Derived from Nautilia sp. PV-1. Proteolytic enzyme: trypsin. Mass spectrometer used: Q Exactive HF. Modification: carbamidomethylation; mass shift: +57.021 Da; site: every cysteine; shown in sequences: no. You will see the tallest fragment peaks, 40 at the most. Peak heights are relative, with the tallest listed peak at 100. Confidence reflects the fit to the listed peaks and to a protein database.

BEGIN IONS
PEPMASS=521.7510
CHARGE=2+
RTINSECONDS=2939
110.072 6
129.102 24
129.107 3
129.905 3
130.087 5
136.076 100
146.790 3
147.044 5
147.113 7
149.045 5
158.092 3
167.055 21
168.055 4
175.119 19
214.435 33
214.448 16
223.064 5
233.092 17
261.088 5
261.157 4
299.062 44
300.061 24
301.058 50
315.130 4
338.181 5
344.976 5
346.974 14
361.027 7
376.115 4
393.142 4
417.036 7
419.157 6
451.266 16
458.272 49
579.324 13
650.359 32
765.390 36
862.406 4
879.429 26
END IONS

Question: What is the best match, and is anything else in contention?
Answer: YNDAQLYR - 0.99

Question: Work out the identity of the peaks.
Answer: 175.119 [y1], 338.181 [y2], 451.266 [y3], 579.324 [y4], 650.359 [y5], 765.390 [y6], 879.429 [y7], 393.142 [b3], 158.092 [y1-NH3], 862.406 [y7-NH3], 261.088 [b2-NH3], 376.115 [b3-NH3], 315.130 [int. DAQ], 136.076 [imm(Y)]

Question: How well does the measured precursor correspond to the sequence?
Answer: The calculated value is m/z 521.7513, and the resulting error is -0.5 ppm.

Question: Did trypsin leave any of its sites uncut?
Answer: No site was missed.